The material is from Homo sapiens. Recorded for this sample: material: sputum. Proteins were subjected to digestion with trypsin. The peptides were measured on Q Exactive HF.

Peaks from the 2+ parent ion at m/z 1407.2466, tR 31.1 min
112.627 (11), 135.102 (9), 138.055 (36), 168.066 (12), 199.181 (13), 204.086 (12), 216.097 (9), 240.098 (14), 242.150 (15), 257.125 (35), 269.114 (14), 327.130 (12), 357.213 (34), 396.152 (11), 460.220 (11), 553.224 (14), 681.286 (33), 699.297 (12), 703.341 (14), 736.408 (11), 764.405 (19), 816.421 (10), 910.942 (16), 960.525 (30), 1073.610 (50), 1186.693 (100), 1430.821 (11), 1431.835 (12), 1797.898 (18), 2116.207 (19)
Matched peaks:
269.114  y2 +SY
699.297  y6
357.213  b4
764.405  b8
960.525  b10 +PV
1073.610  b11 +L
1186.693  b12 +L
1430.821  b14 +PF
553.224  y5-H2O
681.286  y6-H2O
736.408  a8
216.097  internal SQ
242.150  internal IQ
257.125  internal QQ
460.220  internal PFSQ
1431.835  b14 isotope
Best hit: GSVLVNGHPVLLPFSQSGVLIQQSSSY, 90%
PTMs: none; Formula: C127H201N33O39; Explained intensity: 67%; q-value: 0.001; Source protein: Mucin-5AC (MUC5AC, P98088)